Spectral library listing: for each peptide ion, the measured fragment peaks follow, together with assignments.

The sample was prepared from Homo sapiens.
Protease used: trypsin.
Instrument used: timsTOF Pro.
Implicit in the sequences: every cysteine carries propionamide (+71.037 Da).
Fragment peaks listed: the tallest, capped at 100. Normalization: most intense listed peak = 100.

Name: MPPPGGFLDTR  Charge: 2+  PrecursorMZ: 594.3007
214.111/3
234.156/3
252.142/3
261.124/3
276.168/25 (y2)
284.156/3
295.188/3
308.142/6 (b3-H2O)
318.128/3
326.152/13 (b3)
326.172/3 (y5++)
371.194/6
373.113/3
376.225/4
391.196/4 (y3)
391.213/4
414.253/3
415.236/3
426.217/3
429.252/4
431.275/7
431.729/13 (y8++)
432.225/14
452.755/3
474.780/3
480.252/55 (y9++)
481.262/4
481.743/5
489.251/3
493.920/3
516.247/4
524.263/6
527.278/3
528.778/35 (y10++)
532.285/3
544.776/3
549.318/6
557.243/3
557.273/3
572.316/4
584.330/4
584.816/11
587.282/4 (internal PGGFLD)
589.328/9
590.325/3
590.349/9
601.329/8
607.335/3
613.264/3
641.325/3
645.403/4
673.355/3
684.341/20
700.391/4
701.400/4
702.410/15
705.349/3
708.375/6 (y6)
718.401/5
720.406/3
730.447/4
738.423/3
742.415/4
746.364/3
759.412/3
765.390/17 (y7)
781.379/8
787.398/12
793.474/5
794.479/12
802.439/3
803.392/3
803.435/4
816.521/6
818.391/3
818.415/3
819.404/6
821.470/3
827.499/4
862.442/74 (y8)
873.354/3
879.464/5
899.450/3
909.385/3
912.430/3 (b9)
915.475/3
930.493/4
936.494/18
937.470/3
942.475/6 (y9-NH3)
945.559/4
946.557/7
950.462/4
957.535/5
959.493/100 (y9)
989.486/3
1049.579/7
1056.541/8 (y10)
1057.529/4
1058.581/3
How sure: 0.99

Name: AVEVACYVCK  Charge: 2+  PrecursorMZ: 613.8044
290.148/6
300.156/23 (b3)
304.130/6 (y2-NH3)
313.188/10
321.160/25 (y2)
345.155/8
376.182/12
399.223/6 (b4)
409.155/12 (internal ACY)
420.233/18 (y3)
421.229/11
428.180/6
437.185/8 (internal CYV)
445.278/15
452.176/6
461.177/18
472.280/8
475.175/14
484.245/9
497.321/7
499.803/7
508.221/6 (internal VACY)
508.297/13
508.758/7
513.238/11
515.770/7
521.282/8
523.175/21
523.258/7
526.327/6
532.214/7
544.206/10
549.282/6
555.273/13
555.328/8
555.798/11
557.329/6
560.222/7
564.300/42
565.295/8
573.223/6
573.334/11
576.319/8
582.245/11
582.740/7
583.297/45 (y4)
584.292/12
585.759/8
604.836/7
606.343/21
607.637/7
609.269/6
610.812/7
620.319/8
621.330/7
631.303/8
647.292/11
654.213/18
655.383/7
659.350/11
672.401/16
676.335/7
676.376/60
725.255/8
726.409/15
733.399/17
743.442/27
751.376/21
752.364/26
753.414/7
754.420/8
755.410/8
757.340/49 (y5)
759.331/6
760.381/10
777.426/28
794.272/14
804.445/27
812.281/14
828.375/100 (y6)
838.365/6
843.434/13
850.438/7
854.474/10
874.457/9
888.448/9
890.512/24
915.419/20
915.467/11
927.439/62 (y7)
933.488/15
966.488/12
985.462/6
999.466/6
1000.544/13
1013.501/19
1016.506/7
1030.534/29
1056.485/50 (y8)
1113.582/9
How sure: 0.99

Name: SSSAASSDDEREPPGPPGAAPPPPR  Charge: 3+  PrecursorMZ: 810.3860
315.133/25 (b4-H2O)
333.138/11 (b4)
366.139/7
386.168/13 (b5-H2O)
404.173/13 (b5)
405.184/10
454.472/11
466.280/12 (y4)
478.768/62 (y10++)
478.785/10
514.090/10
515.702/9
533.244/7
542.591/8
558.153/7
560.231/12 (b7-H2O)
563.330/100 (y5)
564.308/9
579.306/9
582.739/9
590.349/7
593.975/8
604.330/53 (y13++)
611.359/8
611.732/7
611.743/8 (b12++)
628.087/7
646.271/7
660.271/14 (b13++)
665.136/9
665.765/9
669.347/9
676.998/9
683.434/7
688.428/8
698.794/8
706.891/36
707.397/47
719.370/8
723.309/8
726.992/9
728.294/12 (b15-H2O++)
728.323/8
734.905/9
737.303/9 (b15++)
746.902/23 (y15++)
747.027/8
748.957/7
750.334/10
753.360/12
756.975/7
759.312/9
786.833/7
792.699/7
798.369/12
801.344/8
804.380/22 (parent-H2O+++)
807.090/9
808.448/13
812.018/10
819.723/9
820.168/8
834.251/8
834.365/8 (b17++)
854.366/8 (b18-NH3++)
859.480/38 (y9)
868.932/9 (y17++)
869.957/8
877.395/7
884.889/7
889.958/15
890.459/24
898.887/8
926.451/14 (y18++)
926.941/8
934.407/9
969.971/34 (y19++)
970.464/54
982.410/8
1013.482/62 (y20++)
1014.471/22
1014.503/9
1015.021/9
1015.500/13
1043.935/13
1048.434/9
1048.998/38 (y21++)
1051.485/8
1051.503/13
1053.520/7
1079.439/18
1084.515/14 (y22++)
1085.020/26 (y22++ iso1)
1093.433/11 (b11)
1112.617/8
1128.532/14
1133.040/10
1222.480/24 (b12)
1413.786/7
1474.602/9
How sure: 0.99

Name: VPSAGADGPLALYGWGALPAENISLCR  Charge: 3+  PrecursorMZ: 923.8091
301.130/2 (internal GWG)
315.146/2 (internal WGA)
344.173/3
349.172/4
372.164/3 (internal GWGA)
401.238/2
451.157/2
456.174/2
457.255/2
462.251/4 (y3)
465.197/2
468.746/3
469.242/7
485.254/6
507.230/5
519.299/2
525.265/3 (internal PAENI)
525.285/5
528.772/2
529.264/3
535.238/2
536.230/3
537.276/22 (y9++)
537.775/26 (y9++ iso1)
538.768/2
549.281/13 (y4)
577.276/3
593.818/8 (y10++)
595.306/2
598.292/4 (b7)
606.817/3
607.319/6
612.307/2
624.410/2
635.329/7
635.831/8
648.311/6
650.281/2
662.364/6 (y5)
680.879/2
684.326/2
691.355/2
698.350/5
711.370/2
714.377/5
714.862/2
728.367/6
728.866/11
751.383/3
756.879/37
772.386/2
774.860/2
776.418/7 (y6)
783.391/4
787.416/4
787.897/2
792.398/30
801.402/2
821.519/2
842.457/2
848.938/6
857.712/2
865.439/5 (b10)
873.466/2
881.096/2
884.411/2
890.429/2
902.954/2
905.449/5 (y7)
916.455/3
917.435/2
917.804/2 (parent-H2O+++)
918.475/2 (b11-H2O)
926.110/3
932.475/2
936.478/9 (b11)
937.474/10 (b11 iso1)
938.454/3
953.527/2
976.482/5 (y8)
993.500/2
1031.556/2 (b12-H2O)
1049.559/17 (b12)
1052.583/2
1073.537/100 (y9)
1106.573/2
1111.062/5
1112.082/2
1129.538/2
1186.624/13 (y10)
1187.602/3
1189.635/2
1212.624/9 (b13)
1257.668/4 (y11)
1259.675/2
1269.646/14 (b14)
1314.671/8 (y12)
1315.698/2
1696.843/2
1696.869/2 (b18)
How sure: 0.95
Also possible: PVSAGADGPLALYGWGALPAENISLCR (0.05)